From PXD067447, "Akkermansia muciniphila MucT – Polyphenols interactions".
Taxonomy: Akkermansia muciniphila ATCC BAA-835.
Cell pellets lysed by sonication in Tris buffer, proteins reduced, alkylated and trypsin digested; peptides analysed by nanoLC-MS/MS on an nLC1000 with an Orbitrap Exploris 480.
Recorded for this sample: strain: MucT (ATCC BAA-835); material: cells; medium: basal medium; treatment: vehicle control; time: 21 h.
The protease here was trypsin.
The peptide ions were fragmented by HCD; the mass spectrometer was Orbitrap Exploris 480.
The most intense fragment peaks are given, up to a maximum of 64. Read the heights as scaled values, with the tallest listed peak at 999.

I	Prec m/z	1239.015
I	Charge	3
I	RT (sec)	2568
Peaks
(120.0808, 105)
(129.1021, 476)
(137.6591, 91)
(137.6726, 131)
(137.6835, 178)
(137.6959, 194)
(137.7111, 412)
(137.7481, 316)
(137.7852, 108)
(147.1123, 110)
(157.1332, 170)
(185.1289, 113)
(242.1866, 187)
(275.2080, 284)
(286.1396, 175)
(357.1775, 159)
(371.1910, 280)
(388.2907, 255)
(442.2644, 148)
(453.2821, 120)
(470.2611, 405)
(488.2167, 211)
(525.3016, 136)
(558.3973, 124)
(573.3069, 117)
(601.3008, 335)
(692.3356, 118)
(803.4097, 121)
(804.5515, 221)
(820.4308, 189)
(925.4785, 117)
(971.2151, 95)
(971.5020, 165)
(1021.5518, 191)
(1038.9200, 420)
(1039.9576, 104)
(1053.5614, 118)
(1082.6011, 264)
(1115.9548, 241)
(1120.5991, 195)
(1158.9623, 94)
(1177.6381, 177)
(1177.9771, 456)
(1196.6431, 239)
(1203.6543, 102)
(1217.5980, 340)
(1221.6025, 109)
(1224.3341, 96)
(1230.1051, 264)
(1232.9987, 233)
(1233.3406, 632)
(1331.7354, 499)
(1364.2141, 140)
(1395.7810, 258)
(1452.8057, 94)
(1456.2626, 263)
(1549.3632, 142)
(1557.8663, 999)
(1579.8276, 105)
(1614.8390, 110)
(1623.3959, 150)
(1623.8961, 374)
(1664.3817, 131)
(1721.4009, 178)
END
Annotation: 120.0808: imm(F), 129.1021: y1-18, 147.1123: y1, 157.1332: a2, 185.1289: b2, 242.1866: internal LK, 275.2080: y2, 286.1396: internal GEV, 357.1775: internal TPTG, 371.1910: b4, 388.2907: y3, 442.2644: a5, 453.2821: internal PNLK, 470.2611: b5, 558.3973: y5, 573.3069: a6, 601.3008: b6, 820.4308: b17^2, 925.4785: b9, 1021.5518: b20^2, 1053.5614: b10, 1120.5991: b22^2, 1177.6381: y34^3, 1177.9771: y34^3 isotope, 1232.9987: precursor-18^3, 1233.3406: precursor-17^3, 1331.7354: y26^2, 1395.7810: y27^2, 1456.2626: b29^2, 1549.3632: y30-17^2, 1557.8663: y30^2, 1614.8390: b32^2, 1623.3959: y31^2, 1623.8961: y31^2 isotope, 1664.3817: b33^2
Rank 1: AIGEVMPNLKGSLNGASFRVPTPTGSLTDFVAVLKK
Est. probability: 0.90
Modifications: none | Chemical formula: C167H276N44O49S | Monoisotopic mass: 3714.0179 Da | Bonds covered: 15 of 35 | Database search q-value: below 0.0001 | From protein: Glyceraldehyde-3-phosphate dehydrogenase (Amuc_1417, B2UKW7) | Neutral mass: 3714.023 Da | Residues whose order the peaks leave open: A1-I2, G3-E4, P7-L9, G11-S17, F18-V20, P21-T22, P23-D29, F30-V31